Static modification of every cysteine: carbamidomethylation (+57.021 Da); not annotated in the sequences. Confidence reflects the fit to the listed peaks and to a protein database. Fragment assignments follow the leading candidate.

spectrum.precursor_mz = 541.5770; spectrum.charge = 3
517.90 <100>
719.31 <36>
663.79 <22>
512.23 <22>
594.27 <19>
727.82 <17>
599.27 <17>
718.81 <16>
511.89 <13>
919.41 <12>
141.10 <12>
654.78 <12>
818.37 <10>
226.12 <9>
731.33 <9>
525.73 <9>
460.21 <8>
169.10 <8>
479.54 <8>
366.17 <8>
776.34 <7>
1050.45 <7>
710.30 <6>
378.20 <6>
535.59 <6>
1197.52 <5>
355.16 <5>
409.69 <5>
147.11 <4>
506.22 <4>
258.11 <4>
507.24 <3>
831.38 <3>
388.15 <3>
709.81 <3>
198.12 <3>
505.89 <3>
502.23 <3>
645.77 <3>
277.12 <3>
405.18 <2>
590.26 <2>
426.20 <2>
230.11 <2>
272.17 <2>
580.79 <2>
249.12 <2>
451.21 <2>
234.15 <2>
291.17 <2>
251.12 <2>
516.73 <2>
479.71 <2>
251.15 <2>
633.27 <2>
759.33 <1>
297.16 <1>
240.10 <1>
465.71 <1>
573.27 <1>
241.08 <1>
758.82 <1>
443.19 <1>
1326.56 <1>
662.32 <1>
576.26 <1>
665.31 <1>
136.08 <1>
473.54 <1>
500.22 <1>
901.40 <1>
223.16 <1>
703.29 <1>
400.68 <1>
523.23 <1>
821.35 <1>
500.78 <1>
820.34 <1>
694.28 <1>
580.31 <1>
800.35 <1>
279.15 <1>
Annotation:
y1+ +K	147.11
y2+ +S	234.15
y3+ +G	291.17
y4+ +S	378.20
y5+ +E	507.24
y6+ +S	594.27
y7+ +H	731.33
y7++	366.17
y8+ +S	818.37
y8++	409.69
y9+ +T	919.41
y9++	460.21
y10+ +M	1050.45
y10++	525.73
y11+ +F	1197.52
y11++	599.27
y12+ +E	1326.56
y12++	663.79
y13++ +Q	727.82
y14++ +P	776.34
y14+++	517.90
b2+ +AP	169.10
b3+ +Q	297.16
b4+ +E	426.20
b5+ +F	573.27
y6-H2O+	576.26
y8-H2O+	800.35
y8-H2O++	400.68
y9-H2O+	901.40
y9-H2O++	451.21
y10-H2O++	516.73
y11-H2O++	590.26
y12-H2O++	654.78
y13-H2O++	718.81
y13-NH3++	719.31
b3-H2O+	279.15
b9-H2O++	506.22
a2+	141.10
internal-PQ-CO	198.12
internal-PQ	226.12
internal-QE-CO	230.11
internal-QE-H2O	240.10
internal-EF-CO	249.12
internal-QE	258.11
internal-EF	277.12
internal-PQE	355.16
internal-QEF	405.18
internal-PQEF	502.23
internal-PQEFM	633.27
Peptide candidates:
* APQEFMTSHSESGSK: 99%
PTMs: none | Formula: C67H103N19O26S | Precursor error: +3.0 ppm | Explained intensity: 80% | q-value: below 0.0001 | Residues the ladder does not order: none

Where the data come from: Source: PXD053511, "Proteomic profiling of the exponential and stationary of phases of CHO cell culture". The biological material was derived from Cricetulus griseus. Sample conditions: strain: CHO-K1GS (non-antibody producing); material: cell pellet; medium: CD FortiCHO with 4 mM L-glutamine; treatment: cycloheximide before harvest; dose: 100 µg/ml for 5 min; time: 96 h (exponential phase). Protein digestion was performed with trypsin. Tandem mass spectra were obtained on Orbitrap Eclipse by means of HCD fragmentation.